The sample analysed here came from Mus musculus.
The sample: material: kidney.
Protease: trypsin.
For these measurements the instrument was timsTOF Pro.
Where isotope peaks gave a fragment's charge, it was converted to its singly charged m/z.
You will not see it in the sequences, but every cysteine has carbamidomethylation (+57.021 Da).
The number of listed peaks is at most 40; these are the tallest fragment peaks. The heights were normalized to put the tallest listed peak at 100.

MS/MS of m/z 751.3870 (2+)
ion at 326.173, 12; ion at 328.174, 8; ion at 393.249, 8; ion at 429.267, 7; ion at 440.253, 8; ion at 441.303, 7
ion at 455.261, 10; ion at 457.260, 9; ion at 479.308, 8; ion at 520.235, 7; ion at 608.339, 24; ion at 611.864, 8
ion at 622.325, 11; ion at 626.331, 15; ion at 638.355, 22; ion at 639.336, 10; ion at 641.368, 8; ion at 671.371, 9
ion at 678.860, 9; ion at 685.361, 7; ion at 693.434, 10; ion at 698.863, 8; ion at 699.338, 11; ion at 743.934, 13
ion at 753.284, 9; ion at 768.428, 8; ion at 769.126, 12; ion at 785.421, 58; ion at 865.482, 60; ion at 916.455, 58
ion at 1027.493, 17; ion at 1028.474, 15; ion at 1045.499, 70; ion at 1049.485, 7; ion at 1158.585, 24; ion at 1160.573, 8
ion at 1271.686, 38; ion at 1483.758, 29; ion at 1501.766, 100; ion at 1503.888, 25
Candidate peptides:
  ETLLEMFK(+86.04)YNK - moderate
  ETLLEMFKYNK(+86.04) - very low
Protein: Threonine--tRNA ligase 1, cytoplasmic (Tars1, Q9D0R2); Residues: 223-233; Taxon: Mus musculus
Fragment annotation, assuming the first: b3-H2O (326.173), a4 (429.267), b4 (457.260), y4 (638.355), b6-H2O (699.338), y5 (785.421), y6 (916.455), y7-H2O (1027.493), y7-NH3 (1028.474), y7 (1045.499), y8 (1158.585), y9 (1271.686), prec (1501.766)